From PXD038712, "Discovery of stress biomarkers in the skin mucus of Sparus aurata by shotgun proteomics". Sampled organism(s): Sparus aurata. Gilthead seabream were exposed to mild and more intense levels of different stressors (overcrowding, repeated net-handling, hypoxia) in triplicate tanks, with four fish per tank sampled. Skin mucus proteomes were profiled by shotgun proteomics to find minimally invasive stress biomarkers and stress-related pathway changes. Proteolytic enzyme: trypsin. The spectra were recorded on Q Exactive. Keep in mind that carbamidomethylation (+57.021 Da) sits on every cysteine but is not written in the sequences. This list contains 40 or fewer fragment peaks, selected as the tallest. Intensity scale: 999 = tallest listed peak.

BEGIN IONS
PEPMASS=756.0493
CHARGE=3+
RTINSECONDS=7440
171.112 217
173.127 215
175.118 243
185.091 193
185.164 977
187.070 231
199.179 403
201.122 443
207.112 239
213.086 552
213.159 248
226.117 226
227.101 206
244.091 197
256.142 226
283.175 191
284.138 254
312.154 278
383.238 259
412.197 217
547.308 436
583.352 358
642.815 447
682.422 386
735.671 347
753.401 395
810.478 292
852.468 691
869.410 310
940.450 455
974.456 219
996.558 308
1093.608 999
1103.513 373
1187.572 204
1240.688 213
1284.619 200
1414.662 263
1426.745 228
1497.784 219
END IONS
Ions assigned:
y7 869.410
y8 940.450
y9 1103.513
y12 1414.662
b8 753.401
b9 852.468
Candidate peptides:
* GFGHIGIAVPDVYAACDTFKK - 90%
Elemental formula: C104H156N26O29S
Theoretical neutral mass: 2265.1252 Da
Precursor mass error: +0.4 ppm
Cleavages seen: 5 of 20
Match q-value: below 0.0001
Source protein: Lactoylglutathione lyase (GLO1, A0A671U0Q2)
Protein's organism: Sparus aurata
Measured neutral mass: 2265.126 Da
Stretches of unproven order: G1-A8, P10-V12, A15-K21